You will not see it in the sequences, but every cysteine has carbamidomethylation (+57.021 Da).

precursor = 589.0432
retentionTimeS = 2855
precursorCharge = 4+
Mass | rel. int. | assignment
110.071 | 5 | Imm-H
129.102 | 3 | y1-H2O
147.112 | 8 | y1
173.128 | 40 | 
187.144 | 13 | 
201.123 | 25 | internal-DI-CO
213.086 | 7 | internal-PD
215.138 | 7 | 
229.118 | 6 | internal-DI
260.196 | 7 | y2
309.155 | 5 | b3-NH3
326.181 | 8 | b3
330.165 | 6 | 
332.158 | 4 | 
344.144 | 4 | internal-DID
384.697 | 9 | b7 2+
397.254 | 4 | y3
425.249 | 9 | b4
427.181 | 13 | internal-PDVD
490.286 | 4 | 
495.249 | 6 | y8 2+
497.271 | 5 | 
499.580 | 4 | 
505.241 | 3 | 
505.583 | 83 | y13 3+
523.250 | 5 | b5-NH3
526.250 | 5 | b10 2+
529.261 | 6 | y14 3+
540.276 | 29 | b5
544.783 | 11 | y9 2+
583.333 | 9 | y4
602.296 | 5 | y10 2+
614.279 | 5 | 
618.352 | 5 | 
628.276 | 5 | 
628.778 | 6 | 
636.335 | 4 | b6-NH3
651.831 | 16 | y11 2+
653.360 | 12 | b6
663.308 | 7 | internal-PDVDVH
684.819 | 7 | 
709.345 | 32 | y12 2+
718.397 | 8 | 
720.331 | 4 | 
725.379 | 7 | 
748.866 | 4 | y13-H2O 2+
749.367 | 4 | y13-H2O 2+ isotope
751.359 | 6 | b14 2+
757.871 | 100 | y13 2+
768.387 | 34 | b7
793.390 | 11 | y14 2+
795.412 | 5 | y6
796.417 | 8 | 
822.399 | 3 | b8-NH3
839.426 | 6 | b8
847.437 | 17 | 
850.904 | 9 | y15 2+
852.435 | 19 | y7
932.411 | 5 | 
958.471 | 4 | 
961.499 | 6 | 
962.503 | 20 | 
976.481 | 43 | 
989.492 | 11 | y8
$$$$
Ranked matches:
  (carb)-GPKVDIDAPDVDVHGPDWHLK, 99%
Modified residues: carbamylation on the N-terminus
Theoretical neutral mass: 2352.1499 Da
Mass error: -2.6 ppm
Cleavages seen: 17 of 20
Protein: Neuroblast differentiation-associated protein AHNAK (AHNAK, Q09666)
Neutral mass: 2352.144 Da

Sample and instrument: Taxon: Homo sapiens. Sample details: clinical group: histologically normal; time: adult; material: lung; extract: SDS-PAGE gel protein fractionation; method: gel fractionation, LTQ Orbitrap Velos; fraction: 04. For digestion, trypsin was used. Fragmentation technique: HCD.